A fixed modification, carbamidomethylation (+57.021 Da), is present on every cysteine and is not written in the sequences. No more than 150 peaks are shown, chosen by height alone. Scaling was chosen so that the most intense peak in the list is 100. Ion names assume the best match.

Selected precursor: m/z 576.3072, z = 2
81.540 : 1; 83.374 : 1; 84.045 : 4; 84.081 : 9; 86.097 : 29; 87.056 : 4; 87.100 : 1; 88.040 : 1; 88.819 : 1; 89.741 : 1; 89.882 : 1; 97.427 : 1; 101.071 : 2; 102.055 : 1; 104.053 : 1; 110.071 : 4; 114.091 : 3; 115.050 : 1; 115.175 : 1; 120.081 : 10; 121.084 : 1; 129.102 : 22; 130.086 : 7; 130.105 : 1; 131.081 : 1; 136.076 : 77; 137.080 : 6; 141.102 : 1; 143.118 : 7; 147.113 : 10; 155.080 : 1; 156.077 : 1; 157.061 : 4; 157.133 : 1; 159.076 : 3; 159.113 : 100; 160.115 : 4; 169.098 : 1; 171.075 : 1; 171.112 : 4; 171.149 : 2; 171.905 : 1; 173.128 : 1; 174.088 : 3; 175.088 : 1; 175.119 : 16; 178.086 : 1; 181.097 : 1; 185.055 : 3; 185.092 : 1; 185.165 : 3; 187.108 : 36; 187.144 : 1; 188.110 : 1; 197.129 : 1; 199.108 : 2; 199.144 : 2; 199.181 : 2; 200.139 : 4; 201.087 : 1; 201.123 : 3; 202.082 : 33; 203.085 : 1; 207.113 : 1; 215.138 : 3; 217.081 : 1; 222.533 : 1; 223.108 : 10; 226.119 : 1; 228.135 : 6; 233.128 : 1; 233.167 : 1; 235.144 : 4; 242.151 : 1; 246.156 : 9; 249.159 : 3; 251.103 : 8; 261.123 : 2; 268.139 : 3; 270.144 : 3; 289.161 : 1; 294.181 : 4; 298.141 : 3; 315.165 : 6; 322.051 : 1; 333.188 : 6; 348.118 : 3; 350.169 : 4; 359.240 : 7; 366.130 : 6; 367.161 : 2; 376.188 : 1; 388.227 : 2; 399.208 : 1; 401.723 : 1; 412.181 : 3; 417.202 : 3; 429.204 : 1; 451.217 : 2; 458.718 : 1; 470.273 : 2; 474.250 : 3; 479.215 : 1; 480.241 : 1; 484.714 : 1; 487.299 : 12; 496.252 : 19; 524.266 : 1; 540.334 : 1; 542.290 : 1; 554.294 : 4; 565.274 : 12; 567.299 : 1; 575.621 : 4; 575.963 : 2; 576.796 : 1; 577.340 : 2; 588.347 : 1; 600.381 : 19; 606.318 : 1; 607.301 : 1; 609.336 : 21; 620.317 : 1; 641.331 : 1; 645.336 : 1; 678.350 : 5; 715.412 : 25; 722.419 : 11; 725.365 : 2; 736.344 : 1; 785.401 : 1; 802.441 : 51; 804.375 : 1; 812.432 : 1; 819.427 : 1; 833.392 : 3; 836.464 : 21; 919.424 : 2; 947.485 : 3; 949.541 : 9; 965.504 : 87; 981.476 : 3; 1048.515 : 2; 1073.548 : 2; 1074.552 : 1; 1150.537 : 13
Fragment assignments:
- 159.113: a2
- 965.504: y8
- 136.076: imm(Y)
- 802.441: y7
- 187.108: b2
- 86.097: imm(L/I)
- 715.412: y6
- 600.381: y5
- 175.119: y1
- 487.299: y4
- 223.108: int. YS-CO
- 246.156: y2
- 251.103: int. YS
- 359.240: y3
- 366.130: int. YSD
- 137.080: imm(Y)+i
- 350.169: b3
- 160.115: a2+i
- 84.045: imm(Q-NH3)
- 474.250: y8-H2O^2
- 947.485: y8-H2O
- 348.118: int. YSD-H2O
- 470.273: y4-NH3
- 101.071: imm(Q)
- 479.215: int. YSDL
- 567.299: precursor-H2O^2
- 188.110: b2+i
- 169.098: b2-H2O
- 88.040: imm(D)
- 242.151: int. LQ
- 87.100: imm(L/I)+i
- 401.723: y7^2
Best match: SVYSDLQLAR, confident
Molecular formula: C50H82N14O17
Mass error: +1.4 ppm

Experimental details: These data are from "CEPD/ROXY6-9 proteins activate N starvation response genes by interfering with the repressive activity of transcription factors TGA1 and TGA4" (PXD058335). Sample origin: Arabidopsis thaliana. Sample details: strain: Col-0; material: root; treatment: biotin 150 µM, 1 h; extract: streptavidin pull-down of biotinylated proteins. enzyme=trypsin. The instrument used was Q Exactive HF. The software merged each recognised isotope cluster into one peak at charge 1.